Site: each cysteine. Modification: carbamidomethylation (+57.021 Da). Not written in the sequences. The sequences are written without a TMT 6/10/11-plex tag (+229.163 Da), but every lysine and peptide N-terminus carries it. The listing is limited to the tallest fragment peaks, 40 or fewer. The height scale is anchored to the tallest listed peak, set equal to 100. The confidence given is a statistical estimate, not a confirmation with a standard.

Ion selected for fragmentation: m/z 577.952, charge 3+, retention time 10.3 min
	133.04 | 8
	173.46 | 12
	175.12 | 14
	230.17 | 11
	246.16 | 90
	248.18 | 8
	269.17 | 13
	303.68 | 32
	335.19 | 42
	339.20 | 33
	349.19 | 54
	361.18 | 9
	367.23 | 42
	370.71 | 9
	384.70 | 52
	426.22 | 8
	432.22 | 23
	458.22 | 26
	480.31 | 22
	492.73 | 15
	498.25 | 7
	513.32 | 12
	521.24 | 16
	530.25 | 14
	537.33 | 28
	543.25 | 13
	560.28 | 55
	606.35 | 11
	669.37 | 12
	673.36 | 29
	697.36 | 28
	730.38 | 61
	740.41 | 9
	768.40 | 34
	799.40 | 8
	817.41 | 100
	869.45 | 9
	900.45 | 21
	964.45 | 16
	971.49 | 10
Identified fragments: 175.12 y1 +R; 246.16 y2 +A; 361.18 y3 +D; 432.22 y4 +A; 560.28 y5 +Q; 673.36 y6 +L; 730.38 y7 +G; 817.41 y8 +S; 964.45 y9 +M[Oxidation]; 367.23 b1 +H; 480.31 b2 +I; 537.33 b3 +G; 269.17 b3^2; 697.36 b4 +C; 349.19 b4^2; 768.40 b5 +A; 384.70 b5^2; 458.22 b6^2 +M[Oxidation]; 530.25 b8^2 +SG; 543.25 y5-NH3; 799.40 y8-H2O; 900.45 y9-CH4SO; 971.49 y10-CH4SO; 492.73 b7-H2O^2; 521.24 b8-H2O^2; 669.37 a4; 740.41 a5; 133.04 immonium C(cam); 230.17 tag ion
Candidate peptides:
  HIGCAM[Oxidation]SGLQADAR | almost certain, 99%
Molecular formula: C67[13C]4H119N22[15N]O23S2; Protein: Proteasome alpha-type subunits domain-containing protein (CTHT_0029600, G0S8E5); Residues: 89-102; Measured neutral mass: 1730.834 Da

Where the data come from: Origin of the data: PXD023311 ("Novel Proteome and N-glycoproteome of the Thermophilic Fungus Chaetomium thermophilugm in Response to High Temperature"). The sample was obtained from Thermochaetoides thermophila. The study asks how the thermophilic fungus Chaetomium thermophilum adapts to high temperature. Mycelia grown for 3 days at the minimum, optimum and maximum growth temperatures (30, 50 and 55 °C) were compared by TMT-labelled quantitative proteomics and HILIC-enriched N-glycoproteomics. Conditions of this sample: strain: CGMCC 3.17990; material: mycelium; medium: CCM medium; time: 3 days growth; temperature: 30, 50 and 55 °C mixed in one TMT set; fraction: 2. Digestion enzyme: trypsin. Tandem mass spectra were obtained on Q Exactive Plus by means of HCD fragmentation.